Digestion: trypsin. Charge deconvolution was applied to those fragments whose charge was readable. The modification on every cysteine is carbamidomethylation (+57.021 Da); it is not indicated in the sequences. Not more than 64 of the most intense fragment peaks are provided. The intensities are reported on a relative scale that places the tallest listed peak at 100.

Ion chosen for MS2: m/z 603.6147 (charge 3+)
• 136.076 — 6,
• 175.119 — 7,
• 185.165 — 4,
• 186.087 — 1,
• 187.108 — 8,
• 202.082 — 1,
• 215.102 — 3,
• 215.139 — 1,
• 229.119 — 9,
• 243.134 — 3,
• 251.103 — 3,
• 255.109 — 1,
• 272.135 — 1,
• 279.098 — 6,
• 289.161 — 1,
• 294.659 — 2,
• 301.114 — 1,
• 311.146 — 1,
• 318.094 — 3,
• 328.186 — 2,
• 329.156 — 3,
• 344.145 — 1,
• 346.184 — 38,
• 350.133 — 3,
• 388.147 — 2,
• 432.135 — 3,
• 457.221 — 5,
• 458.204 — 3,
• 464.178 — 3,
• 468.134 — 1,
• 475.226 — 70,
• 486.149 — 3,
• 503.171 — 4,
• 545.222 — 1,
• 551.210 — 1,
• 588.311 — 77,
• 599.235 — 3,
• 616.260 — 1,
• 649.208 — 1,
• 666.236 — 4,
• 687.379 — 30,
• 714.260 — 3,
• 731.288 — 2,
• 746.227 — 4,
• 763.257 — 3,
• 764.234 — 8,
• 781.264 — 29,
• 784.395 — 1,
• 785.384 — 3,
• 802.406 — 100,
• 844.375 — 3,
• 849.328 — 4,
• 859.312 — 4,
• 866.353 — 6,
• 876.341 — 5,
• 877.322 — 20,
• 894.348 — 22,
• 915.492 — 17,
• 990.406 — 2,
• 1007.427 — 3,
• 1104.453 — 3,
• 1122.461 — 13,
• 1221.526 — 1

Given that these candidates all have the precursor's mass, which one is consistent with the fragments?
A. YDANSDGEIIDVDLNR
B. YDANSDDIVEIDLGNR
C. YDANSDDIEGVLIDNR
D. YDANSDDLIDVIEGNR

D, that is, YDANSDDLIDVIEGNR. b and y ions that find a matching peak: 7 for A, 13 for B, 10 for C and 19 for D.

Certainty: 0.99
Ions assigned: 136.08 [Y immonium] | 175.12 [y1] | 186.09 [AN internal] | 187.11 [DV-CO internal] | 202.08 [NS internal] | 215.10 [DV internal] | 215.14 [IE-CO internal] | 229.12 [DL internal] | 243.13 [IE internal] | 251.10 [a2] | 272.14 [y2-NH3] | 279.10 [b2] | 289.16 [y2] | 294.66 [y5++] | 301.11 [DAN internal] | 318.09 [SDD internal] | 328.19 [IDV internal] | 329.16 [y3-NH3] | 344.15 [DDL internal] | 346.18 [y3] | 350.13 [b3] | 388.15 [DANS internal] | 432.14 [NSDD internal] | 458.20 [y4-NH3] | 464.18 [b4] | 475.23 [y4] | 551.21 [b5] | 588.31 [y5] | 649.21 [b6-NH3] | 666.24 [b6] | 687.38 [y6] | 763.26 [b7-H2O] | 764.23 [b7-NH3] | 781.26 [b7] | 784.40 [y7-H2O] | 785.38 [y7-NH3] | 802.41 [y7] | 866.35 [a8] | 876.34 [b8-H2O] | 877.32 [b8-NH3] | 894.35 [b8] | 915.49 [y8] | 990.41 [b9-NH3] | 1007.43 [b9] | 1104.45 [b10-H2O] | 1122.46 [b10] | 1221.53 [b11]